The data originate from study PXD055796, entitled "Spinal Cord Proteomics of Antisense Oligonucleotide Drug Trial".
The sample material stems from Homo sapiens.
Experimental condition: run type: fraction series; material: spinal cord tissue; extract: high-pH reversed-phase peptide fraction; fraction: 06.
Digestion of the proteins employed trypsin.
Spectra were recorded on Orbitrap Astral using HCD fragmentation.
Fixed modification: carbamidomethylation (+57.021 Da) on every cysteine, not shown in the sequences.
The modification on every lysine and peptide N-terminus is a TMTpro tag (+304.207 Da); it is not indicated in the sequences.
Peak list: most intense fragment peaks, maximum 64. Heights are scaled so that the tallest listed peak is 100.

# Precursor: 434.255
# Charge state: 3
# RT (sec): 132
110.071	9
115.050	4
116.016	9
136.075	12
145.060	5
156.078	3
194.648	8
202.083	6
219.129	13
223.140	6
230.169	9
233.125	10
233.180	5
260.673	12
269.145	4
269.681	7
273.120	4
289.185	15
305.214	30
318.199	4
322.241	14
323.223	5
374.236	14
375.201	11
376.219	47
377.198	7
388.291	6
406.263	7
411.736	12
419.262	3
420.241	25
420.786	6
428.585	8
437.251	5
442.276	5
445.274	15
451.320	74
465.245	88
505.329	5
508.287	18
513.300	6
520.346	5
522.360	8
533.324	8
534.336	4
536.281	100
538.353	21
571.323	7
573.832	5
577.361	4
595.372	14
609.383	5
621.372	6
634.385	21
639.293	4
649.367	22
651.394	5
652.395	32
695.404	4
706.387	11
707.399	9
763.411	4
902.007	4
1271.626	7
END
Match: CALGGSK - almost certain, 99%
Explained intensity: 61%
Bond coverage: 6 of 6
From protein: WD repeat-containing protein 1 (WDR1, O75083)
Residues: 225-231
Species: Homo sapiens
Precursor neutral mass: 1299.743 Da
Specificity: one end was not made by the enzyme
Residues the ladder does not order: none
Ions assigned: {"b2": 536.281, "b1": 465.245, "y1": 451.320, "y4": 652.395, "intact tag": 305.214, "b3": 649.367, "y2": 538.353, "y4-H2O": 634.385, "a2": 508.287, "y3-H2O²⁺": 289.185, "y3": 595.372, "y5-H2O²⁺": 374.236, "y2-H2O²⁺": 260.673, "b4": 706.387, "prec-NH3³⁺": 428.585, "y2²⁺": 269.681, "a3": 621.372, "internal-GGS": 202.083, "internal-GS": 145.060, "a1": 437.251, "y2-H2O": 520.346, "b5": 763.411, "internal-GG": 115.050, "y3-H2O": 577.361}